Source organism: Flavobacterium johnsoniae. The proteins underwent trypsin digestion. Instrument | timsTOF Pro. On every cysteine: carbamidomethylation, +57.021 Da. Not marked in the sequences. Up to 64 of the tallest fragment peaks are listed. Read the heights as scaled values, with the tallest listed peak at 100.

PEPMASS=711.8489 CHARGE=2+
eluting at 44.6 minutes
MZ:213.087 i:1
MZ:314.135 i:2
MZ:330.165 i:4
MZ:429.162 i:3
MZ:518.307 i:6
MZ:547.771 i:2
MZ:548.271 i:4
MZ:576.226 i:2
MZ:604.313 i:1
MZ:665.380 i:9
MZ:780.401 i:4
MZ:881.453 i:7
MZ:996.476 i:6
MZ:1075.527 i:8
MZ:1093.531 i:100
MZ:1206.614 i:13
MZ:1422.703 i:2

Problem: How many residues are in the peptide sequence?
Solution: It contains 12 residues.

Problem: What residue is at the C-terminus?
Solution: R, arginine.

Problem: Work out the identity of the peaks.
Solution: 1093.53 (y9) | 1206.61 (y10) | 665.38 (y5) | 1075.53 (y9-H2O) | 881.45 (y7) | 518.31 (y4) | 996.48 (y8) | 780.40 (y6) | 330.17 (b3) | 429.16 (int PDTD) | 314.14 (int PDT) | 576.23 (int PDTDF) | 213.09 (int PD)

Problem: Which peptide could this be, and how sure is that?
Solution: TDIPDTDFPVFR
P(correct): 0.99

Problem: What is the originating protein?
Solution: RagB/SusD domain protein (Fjoh_1406, A5FK32), residues 404 to 415.

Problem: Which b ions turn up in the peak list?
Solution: b3.

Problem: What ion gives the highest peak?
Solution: m/z 1093.531 is y9: the last 9 residues (PDTDFPVFR), charge 1+.